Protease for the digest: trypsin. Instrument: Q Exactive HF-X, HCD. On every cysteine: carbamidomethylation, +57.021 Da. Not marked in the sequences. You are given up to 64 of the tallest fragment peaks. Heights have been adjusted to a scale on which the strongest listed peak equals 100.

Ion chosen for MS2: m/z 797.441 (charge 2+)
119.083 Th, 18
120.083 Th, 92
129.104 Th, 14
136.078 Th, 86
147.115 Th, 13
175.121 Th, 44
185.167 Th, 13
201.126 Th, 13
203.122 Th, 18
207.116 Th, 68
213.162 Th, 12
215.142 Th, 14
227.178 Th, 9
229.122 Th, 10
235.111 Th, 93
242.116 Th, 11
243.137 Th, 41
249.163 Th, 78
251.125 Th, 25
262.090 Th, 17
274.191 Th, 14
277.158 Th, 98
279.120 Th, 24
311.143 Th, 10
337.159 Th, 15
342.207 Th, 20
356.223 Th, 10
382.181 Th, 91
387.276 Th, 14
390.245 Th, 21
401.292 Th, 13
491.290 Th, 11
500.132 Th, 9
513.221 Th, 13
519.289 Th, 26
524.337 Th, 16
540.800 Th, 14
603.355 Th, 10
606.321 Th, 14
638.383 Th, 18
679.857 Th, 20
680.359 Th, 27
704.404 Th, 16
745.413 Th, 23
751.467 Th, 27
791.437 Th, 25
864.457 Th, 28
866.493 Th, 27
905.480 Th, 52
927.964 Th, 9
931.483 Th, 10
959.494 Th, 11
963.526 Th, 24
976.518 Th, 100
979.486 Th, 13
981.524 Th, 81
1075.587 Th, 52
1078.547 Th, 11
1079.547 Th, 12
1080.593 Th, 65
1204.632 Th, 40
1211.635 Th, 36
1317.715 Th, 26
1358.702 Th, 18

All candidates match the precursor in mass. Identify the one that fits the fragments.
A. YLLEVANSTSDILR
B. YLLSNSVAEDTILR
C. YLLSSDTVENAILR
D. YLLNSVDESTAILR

The answer is A, YLLEVANSTSDILR. Matched b and y ion counts: 14 for A, 6 for B, 6 for C and 6 for D.

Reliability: secure, 99%
Fragment matches: y1 at 175.121; y3 at 401.292; y5 at 603.355; y6 at 704.404; y7 at 791.437; y8 at 905.480; y9 at 976.518; y10 at 1075.587; y11 at 1204.632; y12 at 1317.715; b2 at 277.158; b3 at 390.245; b4 at 519.289; b10 at 1078.547; y9-17 at 959.494; a2 at 249.163; a4 at 491.290; internal-LEV at 342.207; internal-LLE at 356.223; Imm-Y at 136.078; b10 13C at 1079.547